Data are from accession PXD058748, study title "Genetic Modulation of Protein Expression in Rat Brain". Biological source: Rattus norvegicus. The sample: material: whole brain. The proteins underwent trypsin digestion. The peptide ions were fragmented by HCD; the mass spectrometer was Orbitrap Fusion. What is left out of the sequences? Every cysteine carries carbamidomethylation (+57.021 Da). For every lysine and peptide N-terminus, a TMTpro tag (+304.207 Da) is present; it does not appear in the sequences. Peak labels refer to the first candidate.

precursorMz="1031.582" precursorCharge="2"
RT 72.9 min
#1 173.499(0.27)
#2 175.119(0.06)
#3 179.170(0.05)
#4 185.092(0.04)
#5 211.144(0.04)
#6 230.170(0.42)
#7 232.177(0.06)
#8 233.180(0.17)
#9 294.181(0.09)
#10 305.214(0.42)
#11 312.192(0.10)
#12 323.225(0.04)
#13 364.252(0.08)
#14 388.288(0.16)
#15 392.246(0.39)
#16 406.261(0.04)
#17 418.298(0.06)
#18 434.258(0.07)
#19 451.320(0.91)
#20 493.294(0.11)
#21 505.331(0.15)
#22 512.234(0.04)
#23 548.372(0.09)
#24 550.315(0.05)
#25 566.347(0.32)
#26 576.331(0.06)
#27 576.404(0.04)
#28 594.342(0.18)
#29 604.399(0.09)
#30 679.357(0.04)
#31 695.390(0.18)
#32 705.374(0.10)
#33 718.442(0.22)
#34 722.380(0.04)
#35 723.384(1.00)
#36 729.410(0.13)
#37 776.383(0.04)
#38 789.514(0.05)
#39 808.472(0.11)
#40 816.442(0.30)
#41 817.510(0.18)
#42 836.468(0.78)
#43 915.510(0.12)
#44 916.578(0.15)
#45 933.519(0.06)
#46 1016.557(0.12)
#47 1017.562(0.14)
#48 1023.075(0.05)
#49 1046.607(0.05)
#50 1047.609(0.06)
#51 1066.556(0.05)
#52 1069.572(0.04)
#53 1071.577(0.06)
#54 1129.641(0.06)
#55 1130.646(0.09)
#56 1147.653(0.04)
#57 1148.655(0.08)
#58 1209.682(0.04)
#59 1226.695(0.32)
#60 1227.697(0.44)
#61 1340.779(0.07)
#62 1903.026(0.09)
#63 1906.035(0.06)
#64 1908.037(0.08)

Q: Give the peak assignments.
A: [(451.320, "y1 +K"), (566.347, "y2 +D"), (729.410, "y3 +Y"), (816.442, "y4 +S"), (915.510, "y5 +V"), (1016.557, "y6 +T"), (1129.641, "y7 +L"), (1226.695, "y8 +P"), (392.246, "b1 +S"), (493.294, "b2 +T"), (594.342, "b3 +T"), (723.384, "b4 +E"), (836.468, "b5 +L"), (933.519, "b6 +P"), (1046.607, "b7 +L"), (1147.653, "b8 +T"), (576.331, "b3-H2O"), (705.374, "b4-H2O"), (364.252, "a1"), (695.390, "a4"), (808.472, "a5"), (1023.075, "parent-NH3++"), (211.144, "int(LP)"), (294.181, "int(PLT-H2O)"), (312.192, "int(PLT)"), (305.214, "cleaved tag"), (1017.562, "y6 isotope"), (1047.609, "b7 isotope"), (1227.697, "y8 isotope")]

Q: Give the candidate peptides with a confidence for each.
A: STTELPLTVSYDK - 0.99